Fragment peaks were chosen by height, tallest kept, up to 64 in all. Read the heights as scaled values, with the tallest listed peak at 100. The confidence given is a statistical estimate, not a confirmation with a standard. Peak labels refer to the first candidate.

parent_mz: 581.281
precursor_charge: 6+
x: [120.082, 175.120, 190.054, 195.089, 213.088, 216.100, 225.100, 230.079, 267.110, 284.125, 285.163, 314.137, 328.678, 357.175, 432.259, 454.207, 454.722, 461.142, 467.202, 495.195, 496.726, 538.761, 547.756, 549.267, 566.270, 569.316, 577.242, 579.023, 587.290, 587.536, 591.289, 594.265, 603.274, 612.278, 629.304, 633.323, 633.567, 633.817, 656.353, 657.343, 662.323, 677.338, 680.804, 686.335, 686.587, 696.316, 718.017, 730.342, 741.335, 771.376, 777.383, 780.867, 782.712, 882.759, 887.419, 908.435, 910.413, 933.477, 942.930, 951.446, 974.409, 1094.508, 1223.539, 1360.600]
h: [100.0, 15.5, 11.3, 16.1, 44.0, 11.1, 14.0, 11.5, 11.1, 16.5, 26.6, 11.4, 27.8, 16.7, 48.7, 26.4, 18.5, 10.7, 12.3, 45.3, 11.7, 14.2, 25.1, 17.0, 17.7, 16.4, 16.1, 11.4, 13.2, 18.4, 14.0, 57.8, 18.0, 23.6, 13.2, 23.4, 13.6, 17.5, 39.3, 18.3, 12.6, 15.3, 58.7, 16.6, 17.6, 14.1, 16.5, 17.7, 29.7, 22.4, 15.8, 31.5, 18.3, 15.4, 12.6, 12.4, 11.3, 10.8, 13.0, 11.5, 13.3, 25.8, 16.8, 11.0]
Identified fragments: 175.120 (y1) | 432.259 (y4) | 569.316 (y5) | 285.163 (y5²⁺) | 656.353 (y6) | 328.678 (y6²⁺) | 771.376 (y7) | 908.435 (y8) | 454.722 (y8²⁺) | 1094.508 (y10) | 547.756 (y10²⁺) | 1223.539 (y11) | 612.278 (y11²⁺) | 1360.600 (y12) | 680.804 (y12²⁺) | 454.207 (y12³⁺) | 730.342 (y13²⁺) | 780.867 (y14²⁺) | 887.419 (y16²⁺) | 951.446 (y17²⁺) | 718.017 (y19³⁺) | 782.712 (y21³⁺) | 495.195 (b4) | 594.265 (b5) | 741.335 (b6) | 603.274 (y11-H2O²⁺) | 942.930 (y17-NH3²⁺) | 577.242 (b5-NH3) | 216.100 (a2) | 467.202 (a4) | 566.270 (a5) | 195.089 (internal-GH) | 213.088 (internal-PD) | 225.100 (internal-SH) | 267.110 (internal-HE) | 284.125 (internal-PDA) | 591.289 (internal-PDAIGH) | 120.082 (immonium F)
Suggested sequence: NENHVFPDAIGHHIQNVTVHEGEHDSHGSIR
Probability correct: 99%
Alternative assignments: none
Modifications: none
Backbone bonds with an ion: 18 of 30
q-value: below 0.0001
Order taken from the database: N1-H4, P7-I10, G11-H12, H13-I14, N16-V17, G22-E23, G28-I30

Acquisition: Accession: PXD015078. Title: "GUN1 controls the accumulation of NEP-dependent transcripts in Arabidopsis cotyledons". The origin of the sample is Arabidopsis thaliana. Sample details: strain: Col-0; genotype: wild type; material: seedlings (cotyledons); treatment: none (no lincomycin); time: 6 days after sowing; extract: soluble protein fraction. Digestion protease: trypsin. Spectrometer: Q Exactive.